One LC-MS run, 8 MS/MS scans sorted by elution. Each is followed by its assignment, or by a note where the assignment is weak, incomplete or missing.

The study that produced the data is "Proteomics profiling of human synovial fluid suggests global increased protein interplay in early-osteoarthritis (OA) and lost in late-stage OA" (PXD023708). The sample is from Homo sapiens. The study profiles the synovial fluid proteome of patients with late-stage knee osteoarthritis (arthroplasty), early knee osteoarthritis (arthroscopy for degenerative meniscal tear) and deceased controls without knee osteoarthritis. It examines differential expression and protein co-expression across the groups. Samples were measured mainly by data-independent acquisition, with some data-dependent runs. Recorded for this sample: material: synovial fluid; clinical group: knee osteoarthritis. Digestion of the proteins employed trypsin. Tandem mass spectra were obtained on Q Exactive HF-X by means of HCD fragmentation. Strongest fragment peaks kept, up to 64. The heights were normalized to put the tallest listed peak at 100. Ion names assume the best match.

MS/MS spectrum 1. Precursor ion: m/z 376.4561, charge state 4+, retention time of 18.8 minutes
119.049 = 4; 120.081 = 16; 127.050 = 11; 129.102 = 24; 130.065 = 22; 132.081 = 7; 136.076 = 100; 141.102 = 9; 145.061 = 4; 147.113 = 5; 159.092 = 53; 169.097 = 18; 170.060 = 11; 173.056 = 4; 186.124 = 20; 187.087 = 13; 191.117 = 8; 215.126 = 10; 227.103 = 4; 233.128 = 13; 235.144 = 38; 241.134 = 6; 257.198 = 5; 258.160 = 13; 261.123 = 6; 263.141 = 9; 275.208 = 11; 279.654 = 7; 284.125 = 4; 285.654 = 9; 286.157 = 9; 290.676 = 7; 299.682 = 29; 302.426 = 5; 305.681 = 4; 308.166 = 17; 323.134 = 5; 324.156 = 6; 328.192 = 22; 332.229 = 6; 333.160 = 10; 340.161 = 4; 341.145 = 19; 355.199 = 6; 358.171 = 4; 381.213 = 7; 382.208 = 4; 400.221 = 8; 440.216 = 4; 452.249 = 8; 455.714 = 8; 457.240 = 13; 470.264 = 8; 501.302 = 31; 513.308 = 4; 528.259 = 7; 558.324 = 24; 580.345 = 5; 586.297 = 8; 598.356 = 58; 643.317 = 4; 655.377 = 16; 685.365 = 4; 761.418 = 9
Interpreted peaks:
m/z 147.113: y1
m/z 275.208: y2
m/z 501.302: y4
m/z 598.356: y5
m/z 299.682: y5^2
m/z 761.418: y6
m/z 381.213: y6^2
m/z 173.056: b2
m/z 358.171: b3
m/z 457.240: b4
m/z 643.317: b5
m/z 129.102: y1-H2O
m/z 257.198: y2-H2O
m/z 580.345: y5-H2O
m/z 290.676: y5-H2O^2
m/z 340.161: b3-H2O
m/z 341.145: b3-NH3
m/z 440.216: b4-NH3
m/z 145.061: a2
m/z 227.103: internal PE
m/z 233.128: internal YP-CO
m/z 235.144: internal VY-CO
m/z 258.160: internal VW-CO
m/z 261.123: internal YP
m/z 263.141: internal VY
m/z 286.157: internal VW
m/z 324.156: internal PPE
m/z 355.199: internal PEK
m/z 400.221: internal DK(cam)V
m/z 452.249: internal PPEK
m/z 586.297: internal DK(cam)VW
m/z 136.076: imm. Y
m/z 159.092: imm. W
First choice: GDK(cam)VWVYPPEKK - 0.60 or (cam)-GDKVWVYPPEKK - 0.10
Localization is not certain.

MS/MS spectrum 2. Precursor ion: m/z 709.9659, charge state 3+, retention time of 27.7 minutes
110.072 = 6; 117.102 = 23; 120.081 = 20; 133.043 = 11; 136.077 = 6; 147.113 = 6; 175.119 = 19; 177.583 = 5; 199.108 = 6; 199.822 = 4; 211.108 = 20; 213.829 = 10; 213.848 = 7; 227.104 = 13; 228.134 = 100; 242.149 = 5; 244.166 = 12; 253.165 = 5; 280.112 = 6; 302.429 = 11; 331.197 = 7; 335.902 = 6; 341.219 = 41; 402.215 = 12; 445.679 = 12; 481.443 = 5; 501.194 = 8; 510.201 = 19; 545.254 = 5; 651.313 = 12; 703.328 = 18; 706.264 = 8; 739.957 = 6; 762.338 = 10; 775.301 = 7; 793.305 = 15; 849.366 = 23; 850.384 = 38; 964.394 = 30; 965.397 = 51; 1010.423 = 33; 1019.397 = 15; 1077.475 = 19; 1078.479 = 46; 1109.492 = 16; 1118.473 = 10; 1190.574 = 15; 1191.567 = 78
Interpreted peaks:
m/z 147.113: y1
m/z 244.166: y2
m/z 331.197: y3
m/z 703.328: y6
m/z 850.384: y7
m/z 1010.423: y8
m/z 1109.492: y9
m/z 706.264: b5
m/z 793.305: b6
m/z 445.679: b7^2
m/z 1019.397: b8
m/z 510.201: b8^2
m/z 1118.473: b9
m/z 280.112: b4-H2O^2
m/z 501.194: b8-H2O^2
m/z 133.043: a1
m/z 120.081: imm. F
First choice: C(cam)C(cam)K(cam)AESPEVC(cam)FNEESPK - 0.65 or C(cam)C(cam)KAE(cam)SPEVC(cam)FNEESPK - 0.05
Localization is not certain.

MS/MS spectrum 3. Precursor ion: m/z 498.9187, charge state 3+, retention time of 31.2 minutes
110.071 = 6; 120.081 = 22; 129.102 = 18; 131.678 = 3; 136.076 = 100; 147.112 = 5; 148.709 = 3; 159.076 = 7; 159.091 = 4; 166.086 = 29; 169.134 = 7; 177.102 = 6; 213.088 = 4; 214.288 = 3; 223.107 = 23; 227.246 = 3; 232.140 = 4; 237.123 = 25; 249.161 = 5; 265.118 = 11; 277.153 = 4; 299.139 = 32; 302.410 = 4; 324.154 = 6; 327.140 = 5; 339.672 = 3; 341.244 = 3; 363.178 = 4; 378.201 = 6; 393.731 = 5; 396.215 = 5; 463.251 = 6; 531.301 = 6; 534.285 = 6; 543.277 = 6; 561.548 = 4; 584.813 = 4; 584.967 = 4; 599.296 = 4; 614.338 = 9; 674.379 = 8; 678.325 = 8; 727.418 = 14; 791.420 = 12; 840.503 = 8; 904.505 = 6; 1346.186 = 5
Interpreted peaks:
m/z 232.140: y2
m/z 531.301: y4
m/z 339.672: y5^2
m/z 791.420: y6
m/z 396.215: y6^2
m/z 904.505: y7
m/z 534.285: y8^2
m/z 584.813: y9^2
m/z 614.338: y5-CH4SO
m/z 727.418: y6-CH4SO
m/z 840.503: y7-CH4SO
m/z 299.139: a2
m/z 237.123: internal YT-CO
m/z 249.161: internal YL-CO
m/z 265.118: internal YT
m/z 277.153: internal YL
m/z 378.201: internal TYL
m/z 136.076: imm. Y
First choice: YYTYLIM(ox)NK(cam)GR - 0.70

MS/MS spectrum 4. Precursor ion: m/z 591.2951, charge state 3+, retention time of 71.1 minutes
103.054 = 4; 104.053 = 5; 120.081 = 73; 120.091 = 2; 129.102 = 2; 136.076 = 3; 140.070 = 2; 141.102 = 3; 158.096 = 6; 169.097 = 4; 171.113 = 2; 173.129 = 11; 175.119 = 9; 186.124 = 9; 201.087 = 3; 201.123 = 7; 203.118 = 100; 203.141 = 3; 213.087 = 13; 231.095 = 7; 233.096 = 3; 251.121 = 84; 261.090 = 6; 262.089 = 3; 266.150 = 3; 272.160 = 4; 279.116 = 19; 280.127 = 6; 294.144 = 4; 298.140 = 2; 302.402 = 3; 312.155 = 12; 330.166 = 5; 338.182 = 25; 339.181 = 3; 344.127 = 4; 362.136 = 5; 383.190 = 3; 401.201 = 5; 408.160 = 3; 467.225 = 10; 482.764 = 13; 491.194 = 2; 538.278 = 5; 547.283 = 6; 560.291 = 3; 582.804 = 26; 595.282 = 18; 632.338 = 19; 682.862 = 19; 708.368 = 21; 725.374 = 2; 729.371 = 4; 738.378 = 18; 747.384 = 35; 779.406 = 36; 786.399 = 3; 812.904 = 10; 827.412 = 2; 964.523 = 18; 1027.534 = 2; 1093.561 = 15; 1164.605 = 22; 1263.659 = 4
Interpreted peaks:
m/z 175.119: y1
m/z 338.182: y2
m/z 467.225: y3
m/z 595.282: y4
m/z 708.368: y5
m/z 779.406: y6
m/z 964.523: y7
m/z 482.764: y7^2
m/z 1093.561: y8
m/z 547.283: y8^2
m/z 1164.605: y9
m/z 582.804: y9^2
m/z 1263.659: y10
m/z 632.338: y10^2
m/z 682.862: y11^2
m/z 747.384: y12^2
m/z 812.904: y13^2
m/z 279.116: b2
m/z 408.160: b3
m/z 538.278: y8-H2O^2
m/z 738.378: y12-H2O^2
m/z 491.194: b4-H2O
m/z 251.121: a2
m/z 171.113: internal VA
m/z 173.129: internal TV-CO
m/z 201.087: internal AE
m/z 201.123: internal TV
m/z 213.087: internal ET-H2O
m/z 231.095: internal ET
m/z 233.096: internal ME-CO
m/z 261.090: internal ME
m/z 272.160: internal TVA
m/z 312.155: internal ETV-H2O
m/z 330.166: internal ETV
m/z 344.127: internal MET-H2O
m/z 362.136: internal MET
m/z 401.201: internal ETVA
m/z 104.053: imm. M
m/z 120.081: imm. F
m/z 136.076: imm. Y
First choice: FMETVAEK(cam)ALQEYR - 0.90
Molecular formula: C78H122N20O25S
Theoretical neutral mass: 1770.8611 Da
Error: +1.4 ppm
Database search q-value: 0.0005

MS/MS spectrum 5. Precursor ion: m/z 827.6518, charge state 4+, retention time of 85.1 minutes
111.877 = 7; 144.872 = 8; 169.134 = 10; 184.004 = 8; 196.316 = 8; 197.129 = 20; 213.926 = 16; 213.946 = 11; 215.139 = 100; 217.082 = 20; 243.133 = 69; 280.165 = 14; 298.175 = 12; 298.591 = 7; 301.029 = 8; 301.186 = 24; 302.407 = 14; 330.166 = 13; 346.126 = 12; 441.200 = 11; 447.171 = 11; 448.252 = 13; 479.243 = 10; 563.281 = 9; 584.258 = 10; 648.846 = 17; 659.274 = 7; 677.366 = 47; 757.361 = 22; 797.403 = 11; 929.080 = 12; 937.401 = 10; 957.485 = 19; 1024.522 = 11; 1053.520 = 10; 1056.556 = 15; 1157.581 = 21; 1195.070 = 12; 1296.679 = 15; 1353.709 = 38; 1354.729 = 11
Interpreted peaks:
m/z 301.186: y3
m/z 448.252: y4
m/z 563.281: y5
m/z 757.361: y6
m/z 957.485: y8
m/z 479.243: y8^2
m/z 1056.556: y9
m/z 1157.581: y10
m/z 1353.709: y12
m/z 677.366: y12^2
m/z 1195.070: y22^2
m/z 243.133: b2
m/z 330.166: b3
m/z 441.200: b4-H2O
m/z 215.139: a2
m/z 169.134: internal VP-CO
m/z 197.129: internal VP
m/z 217.082: internal ES
m/z 280.165: internal PVT-H2O
m/z 298.175: internal PVT
m/z 346.126: internal ESE
m/z 447.171: internal SEET
First choice: LESEETMVLEAHDAQGDVPVTVTVH(cam)DFPGK - 0.40

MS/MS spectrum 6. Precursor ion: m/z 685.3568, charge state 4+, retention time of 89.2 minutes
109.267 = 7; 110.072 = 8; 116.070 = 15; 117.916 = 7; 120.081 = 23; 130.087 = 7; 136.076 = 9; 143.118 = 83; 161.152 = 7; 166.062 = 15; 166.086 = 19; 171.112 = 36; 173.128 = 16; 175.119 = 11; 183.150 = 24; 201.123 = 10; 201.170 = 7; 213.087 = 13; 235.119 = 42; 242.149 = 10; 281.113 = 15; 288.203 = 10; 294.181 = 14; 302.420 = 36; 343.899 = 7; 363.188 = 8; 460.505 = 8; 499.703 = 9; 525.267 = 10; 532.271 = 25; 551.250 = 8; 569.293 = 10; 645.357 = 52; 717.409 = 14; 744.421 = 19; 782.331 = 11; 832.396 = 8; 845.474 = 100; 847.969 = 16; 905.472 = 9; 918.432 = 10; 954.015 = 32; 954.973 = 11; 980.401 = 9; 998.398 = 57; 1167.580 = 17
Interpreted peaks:
m/z 363.188: y3
m/z 717.409: y6
m/z 847.969: y14^2
m/z 905.472: y15^2
m/z 954.015: y16^2
m/z 1167.580: y20^2
m/z 171.112: b2
m/z 832.396: b8
m/z 954.973: b17^2
m/z 130.087: y1-NH3
m/z 143.118: a2
m/z 110.072: imm. H
First choice: AVPHPDSQPDTIDH(cam)DLLLLQLSEK - 0.30

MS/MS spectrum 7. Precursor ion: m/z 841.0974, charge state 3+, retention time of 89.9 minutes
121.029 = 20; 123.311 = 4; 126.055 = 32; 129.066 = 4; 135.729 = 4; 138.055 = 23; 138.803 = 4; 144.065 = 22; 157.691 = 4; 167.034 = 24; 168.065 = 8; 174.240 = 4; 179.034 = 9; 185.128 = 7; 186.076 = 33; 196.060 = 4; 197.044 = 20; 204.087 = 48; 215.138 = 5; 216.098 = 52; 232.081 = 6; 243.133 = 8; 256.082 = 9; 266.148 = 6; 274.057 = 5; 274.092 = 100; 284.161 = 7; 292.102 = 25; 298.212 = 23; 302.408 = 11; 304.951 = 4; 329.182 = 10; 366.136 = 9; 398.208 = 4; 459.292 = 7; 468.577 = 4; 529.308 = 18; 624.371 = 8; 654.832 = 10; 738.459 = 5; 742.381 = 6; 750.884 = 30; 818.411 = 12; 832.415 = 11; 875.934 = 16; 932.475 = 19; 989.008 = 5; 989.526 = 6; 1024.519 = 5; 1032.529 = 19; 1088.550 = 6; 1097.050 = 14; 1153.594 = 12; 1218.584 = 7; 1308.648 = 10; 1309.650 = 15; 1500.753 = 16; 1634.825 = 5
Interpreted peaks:
m/z 459.292: y4
m/z 1218.584: y10
m/z 1500.753: y12
m/z 750.884: y12^2
m/z 832.415: y13^2
m/z 875.934: y14^2
m/z 932.475: y15^2
m/z 989.008: y16^2
m/z 1032.529: y17^2
m/z 1097.050: y18^2
m/z 1153.594: y19^2
m/z 216.098: b2
m/z 329.182: b3
m/z 1088.550: y18-NH3^2
First choice: TNLESILSYPK(cam)DFTC(cam)VHQALK - 0.70

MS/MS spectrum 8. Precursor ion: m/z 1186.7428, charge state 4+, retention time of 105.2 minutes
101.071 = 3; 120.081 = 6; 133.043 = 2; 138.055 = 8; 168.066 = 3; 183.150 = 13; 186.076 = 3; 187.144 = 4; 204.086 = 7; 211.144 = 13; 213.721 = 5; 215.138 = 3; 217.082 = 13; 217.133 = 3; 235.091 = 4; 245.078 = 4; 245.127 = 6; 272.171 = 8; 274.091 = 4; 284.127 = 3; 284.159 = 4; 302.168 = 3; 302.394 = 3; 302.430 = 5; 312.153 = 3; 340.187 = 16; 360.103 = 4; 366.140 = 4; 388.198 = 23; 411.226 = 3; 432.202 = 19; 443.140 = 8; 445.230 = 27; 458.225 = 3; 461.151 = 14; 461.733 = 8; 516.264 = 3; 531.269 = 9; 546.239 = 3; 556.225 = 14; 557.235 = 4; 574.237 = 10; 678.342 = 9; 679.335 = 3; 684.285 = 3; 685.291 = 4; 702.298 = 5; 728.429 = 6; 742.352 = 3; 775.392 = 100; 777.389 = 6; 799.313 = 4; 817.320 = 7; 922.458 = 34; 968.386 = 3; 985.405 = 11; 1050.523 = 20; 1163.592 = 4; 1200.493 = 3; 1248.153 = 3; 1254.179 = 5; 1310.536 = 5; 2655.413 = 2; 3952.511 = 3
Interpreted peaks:
m/z 272.171: y2
m/z 432.202: y3
m/z 531.269: y4
m/z 678.342: y5
m/z 775.392: y6
m/z 388.198: y6^2
m/z 922.458: y7
m/z 461.733: y7^2
m/z 1050.523: y8
m/z 1163.592: y9
m/z 245.078: b2
m/z 360.103: b3
m/z 461.151: b4
m/z 574.237: b5
m/z 702.298: b6
m/z 817.320: b7
m/z 985.405: b9
m/z 443.140: b4-H2O
m/z 556.225: b5-H2O
m/z 684.285: b6-H2O
m/z 799.313: b7-H2O
m/z 968.386: b9-NH3
m/z 3952.511: b34-NH3
m/z 217.082: a2
m/z 546.239: a5
m/z 183.150: internal PL-CO
m/z 187.144: internal TL-CO
m/z 211.144: internal PL
m/z 215.138: internal TL
m/z 217.133: internal FP-CO
m/z 245.127: internal FP
m/z 340.187: internal PLE
m/z 411.226: internal APLE
m/z 458.225: internal DTLQ
m/z 557.235: internal PLEC(cam)G
m/z 685.291: internal PLEC(cam)GQ
m/z 101.071: imm. Q
m/z 120.081: imm. F
m/z 133.043: imm. C(cam)
First choice: DEDTLQDPAPLEC(cam)GQGFSQQEN(deam)GHC(cam)M(ox)DTNEC(cam)IQFPFVC(cam)PR - 0.65 or DEDTLQDPAPLEC(cam)GQGFSQQENGHC(cam)M(ox)DTN(deam)EC(cam)IQFPFVC(cam)PR - 0.15